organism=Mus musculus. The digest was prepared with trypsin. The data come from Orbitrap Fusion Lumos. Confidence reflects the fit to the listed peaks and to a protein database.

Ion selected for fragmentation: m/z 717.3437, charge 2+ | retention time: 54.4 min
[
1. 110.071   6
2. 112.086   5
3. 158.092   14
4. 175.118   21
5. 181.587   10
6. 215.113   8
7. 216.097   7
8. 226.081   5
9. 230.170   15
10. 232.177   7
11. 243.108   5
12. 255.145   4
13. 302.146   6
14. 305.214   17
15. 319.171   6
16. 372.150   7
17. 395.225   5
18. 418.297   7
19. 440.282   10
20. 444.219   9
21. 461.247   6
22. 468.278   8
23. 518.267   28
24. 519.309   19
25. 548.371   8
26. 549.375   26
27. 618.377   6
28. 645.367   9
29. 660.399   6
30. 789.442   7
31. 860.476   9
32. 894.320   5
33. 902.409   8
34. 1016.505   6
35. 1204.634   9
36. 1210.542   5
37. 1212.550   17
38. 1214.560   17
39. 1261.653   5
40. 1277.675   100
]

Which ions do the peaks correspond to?
imm R-NH3 112.086; y1-NH3 158.092; y1 175.118; y2-NH3 215.113; y3-NH3 302.146; whole tag 305.214; y3 319.171; a1 440.282; b1 468.278; y5 518.267; y8-CH4SO 902.409

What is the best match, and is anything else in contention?
#1 [+304.2071]-YM[+15.9949]WDAQSGR: 0.99